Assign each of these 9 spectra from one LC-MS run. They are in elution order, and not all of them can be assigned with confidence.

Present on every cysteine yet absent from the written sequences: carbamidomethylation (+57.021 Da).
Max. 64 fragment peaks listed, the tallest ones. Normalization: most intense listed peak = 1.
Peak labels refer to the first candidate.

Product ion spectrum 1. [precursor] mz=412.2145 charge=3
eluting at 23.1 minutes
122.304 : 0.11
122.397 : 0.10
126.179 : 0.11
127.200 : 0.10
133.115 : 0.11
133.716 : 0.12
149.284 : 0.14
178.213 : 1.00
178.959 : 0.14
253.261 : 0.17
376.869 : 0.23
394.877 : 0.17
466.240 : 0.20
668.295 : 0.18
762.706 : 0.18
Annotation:
466.240	y3
668.295	y5
Shortlist:
* RPK[+114.0429]ASDYQR [90%]
Calculated mass: 1233.6214 Da
Bonds covered: 2 of 8
Organism: Homo sapiens

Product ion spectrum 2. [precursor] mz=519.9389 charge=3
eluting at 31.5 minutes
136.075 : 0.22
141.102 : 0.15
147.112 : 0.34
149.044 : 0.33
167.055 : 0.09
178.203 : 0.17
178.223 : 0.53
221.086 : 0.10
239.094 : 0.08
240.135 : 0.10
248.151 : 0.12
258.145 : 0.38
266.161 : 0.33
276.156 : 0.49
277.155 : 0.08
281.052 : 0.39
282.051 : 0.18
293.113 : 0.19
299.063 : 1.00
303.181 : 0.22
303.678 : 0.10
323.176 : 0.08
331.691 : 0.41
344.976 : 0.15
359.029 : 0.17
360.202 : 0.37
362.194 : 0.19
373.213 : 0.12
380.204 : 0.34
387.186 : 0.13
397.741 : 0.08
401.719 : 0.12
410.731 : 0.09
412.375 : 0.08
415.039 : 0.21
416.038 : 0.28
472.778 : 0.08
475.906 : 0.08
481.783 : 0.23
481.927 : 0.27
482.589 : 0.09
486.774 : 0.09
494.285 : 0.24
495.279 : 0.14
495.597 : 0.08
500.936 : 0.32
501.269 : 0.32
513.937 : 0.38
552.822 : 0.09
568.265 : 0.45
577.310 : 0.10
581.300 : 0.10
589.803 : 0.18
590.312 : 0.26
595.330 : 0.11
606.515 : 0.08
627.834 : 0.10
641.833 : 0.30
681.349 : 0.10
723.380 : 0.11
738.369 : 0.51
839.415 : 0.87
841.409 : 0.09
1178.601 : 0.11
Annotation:
147.112	y1
276.156	y2
568.265	y4
681.349	y5
738.369	y6
839.415	y7
1178.601	y9
589.803	y9^2+
266.161	b2
380.204	b3
360.202	b5^2+
410.731	b6^2+
577.310	b9^2+
641.833	b10^2+
258.145	y2-H2O
387.186	y3-H2O
581.300	y9-NH3^2+
248.151	b2-H2O
362.194	b3-H2O
401.719	b6-H2O^2+
486.774	b8-H2O^2+
513.937	p-H2O^3+
277.155	IY internal
293.113	YE internal
136.075	imm(Y)
Shortlist:
* HKNPK[+114.0429]TGIYEEK [99%]
Calculated mass: 1556.7947 Da
Bonds covered: 9 of 11
Organism: Homo sapiens

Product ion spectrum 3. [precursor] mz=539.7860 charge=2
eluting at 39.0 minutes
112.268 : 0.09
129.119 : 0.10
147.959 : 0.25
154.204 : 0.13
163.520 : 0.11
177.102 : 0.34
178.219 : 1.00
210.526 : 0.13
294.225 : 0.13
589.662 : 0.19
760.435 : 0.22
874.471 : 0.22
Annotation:
760.435	y5
874.471	y6
177.102	a2
Shortlist:
* GFNTEK[+114.0429]IR [90%]
Calculated mass: 1077.5567 Da
Bonds covered: 2 of 7
Organism: Homo sapiens

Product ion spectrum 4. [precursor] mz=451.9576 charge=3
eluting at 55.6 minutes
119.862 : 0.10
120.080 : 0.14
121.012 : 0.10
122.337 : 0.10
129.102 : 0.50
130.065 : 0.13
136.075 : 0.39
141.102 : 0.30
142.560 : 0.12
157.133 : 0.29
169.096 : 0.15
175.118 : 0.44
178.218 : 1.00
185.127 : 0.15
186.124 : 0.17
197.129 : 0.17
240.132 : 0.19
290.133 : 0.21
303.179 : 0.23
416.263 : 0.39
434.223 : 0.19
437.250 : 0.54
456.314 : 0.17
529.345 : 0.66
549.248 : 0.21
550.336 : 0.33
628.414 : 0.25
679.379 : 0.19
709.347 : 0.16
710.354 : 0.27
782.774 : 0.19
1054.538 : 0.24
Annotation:
175.118	y1
303.179	y2
416.263	y3
529.345	y4
628.414	y5
240.132	b2-H2O
Shortlist:
* KELIK[+114.0429]VLIQR [99%]
Calculated mass: 1352.8504 Da
Bonds covered: 5 of 9
Organism: Homo sapiens

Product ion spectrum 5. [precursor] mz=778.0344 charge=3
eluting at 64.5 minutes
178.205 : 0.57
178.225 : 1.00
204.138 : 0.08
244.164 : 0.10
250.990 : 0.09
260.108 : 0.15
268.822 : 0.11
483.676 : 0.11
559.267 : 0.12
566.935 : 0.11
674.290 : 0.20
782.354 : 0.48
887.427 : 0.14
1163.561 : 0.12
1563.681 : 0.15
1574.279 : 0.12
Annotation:
674.290	y5
1563.681	y13
782.354	y13^2+
887.427	y15^2+
260.108	b2
559.267	b4
Shortlist:
* VCGK[+114.0429]PLPCGSLDFIHTCEK [60%]

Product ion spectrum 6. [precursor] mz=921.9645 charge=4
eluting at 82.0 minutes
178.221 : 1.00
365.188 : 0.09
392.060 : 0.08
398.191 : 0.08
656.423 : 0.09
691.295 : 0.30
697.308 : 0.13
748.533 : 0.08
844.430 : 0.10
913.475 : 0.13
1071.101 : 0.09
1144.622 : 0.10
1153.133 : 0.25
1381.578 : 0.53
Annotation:
697.308	y5
1381.578	y12
691.295	y12^2+
1071.101	b18^2+
Shortlist:
* KTSEVDLAK[+114.0429]PLVKFIQQTYPSGGEEQAQYCR [25%]
* KTSEVDLAKPLVK[+114.0429]FIQQTYPSGGEEQAQYCR [20%]
* K[+114.0429]TSEVDLAKPLVKFIQQTYPSGGEEQAQYCR [15%]

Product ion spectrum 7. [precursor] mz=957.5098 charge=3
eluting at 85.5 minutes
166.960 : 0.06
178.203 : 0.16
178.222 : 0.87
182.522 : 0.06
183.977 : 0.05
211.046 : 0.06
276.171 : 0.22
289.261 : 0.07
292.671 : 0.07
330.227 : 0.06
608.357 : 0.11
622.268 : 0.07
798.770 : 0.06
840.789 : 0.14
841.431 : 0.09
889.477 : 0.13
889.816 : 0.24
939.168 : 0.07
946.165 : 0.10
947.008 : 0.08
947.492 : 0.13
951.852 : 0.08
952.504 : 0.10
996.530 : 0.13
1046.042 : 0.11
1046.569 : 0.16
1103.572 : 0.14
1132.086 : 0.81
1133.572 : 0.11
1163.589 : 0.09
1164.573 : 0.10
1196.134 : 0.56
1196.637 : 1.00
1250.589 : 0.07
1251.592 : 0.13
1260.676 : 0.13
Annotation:
996.530	y18^2+
1103.572	y20^2+
1132.086	y21^2+
1196.134	y22^2+
889.477	y24^3+
608.357	b5
889.816	y24^3+ isotope
1196.637	y22^2+ isotope
Shortlist:
* GFFKKGDVVIVLTGWRPGSGFTNTMR [60%]

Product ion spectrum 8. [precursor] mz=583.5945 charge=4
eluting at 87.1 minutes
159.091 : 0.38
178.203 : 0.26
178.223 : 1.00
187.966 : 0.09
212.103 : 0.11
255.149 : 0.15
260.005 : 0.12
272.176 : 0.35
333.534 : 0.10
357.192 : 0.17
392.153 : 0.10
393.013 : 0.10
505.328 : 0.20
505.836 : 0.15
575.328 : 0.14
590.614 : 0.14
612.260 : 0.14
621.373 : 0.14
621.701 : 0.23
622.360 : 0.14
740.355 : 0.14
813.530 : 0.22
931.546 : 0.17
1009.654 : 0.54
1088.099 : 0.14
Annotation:
813.530	y6
1009.654	y8
505.328	y8^2+
931.546	y16^2+
357.192	b3
612.260	PDGENV internal
159.091	imm(W)
Shortlist:
* GIWIPDGENVKIPVAIK[+114.0429]VLR [60%]

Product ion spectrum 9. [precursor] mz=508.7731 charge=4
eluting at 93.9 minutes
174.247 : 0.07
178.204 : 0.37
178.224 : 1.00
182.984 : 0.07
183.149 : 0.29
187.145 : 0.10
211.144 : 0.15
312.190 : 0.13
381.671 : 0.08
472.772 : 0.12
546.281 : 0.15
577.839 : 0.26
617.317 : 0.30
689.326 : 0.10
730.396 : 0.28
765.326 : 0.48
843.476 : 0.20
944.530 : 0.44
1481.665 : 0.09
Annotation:
546.281	y4
617.317	y5
730.396	y6
843.476	y7
944.530	y8
472.772	y8^2+
577.839	y10^2+
765.326	b7
183.149	LP-CO internal
211.144	LP internal
312.190	PIT internal
Shortlist:
* KMDADGFLPITLIASFHR [90%]
Calculated mass: 2031.0612 Da
Bonds covered: 7 of 17
Organism: Homo sapiens

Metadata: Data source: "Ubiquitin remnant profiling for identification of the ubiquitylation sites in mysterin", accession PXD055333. The biological source of the sample is Homo sapiens. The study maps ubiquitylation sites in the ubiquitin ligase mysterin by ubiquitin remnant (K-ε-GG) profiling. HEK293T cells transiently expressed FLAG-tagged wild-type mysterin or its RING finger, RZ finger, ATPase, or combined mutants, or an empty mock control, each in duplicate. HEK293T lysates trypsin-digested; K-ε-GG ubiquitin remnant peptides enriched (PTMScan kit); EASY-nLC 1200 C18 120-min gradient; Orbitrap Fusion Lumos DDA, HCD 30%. Experimental condition: strain: HEK293T; material: cells; genotype: mysterin RING finger and RZ finger mutant (H4014N/H4509A) overexpression; extract: K-ε-GG ubiquitin remnant peptide enrichment. Proteins were digested with trypsin. Fragmentation by HCD; spectra measured on Orbitrap Fusion Lumos.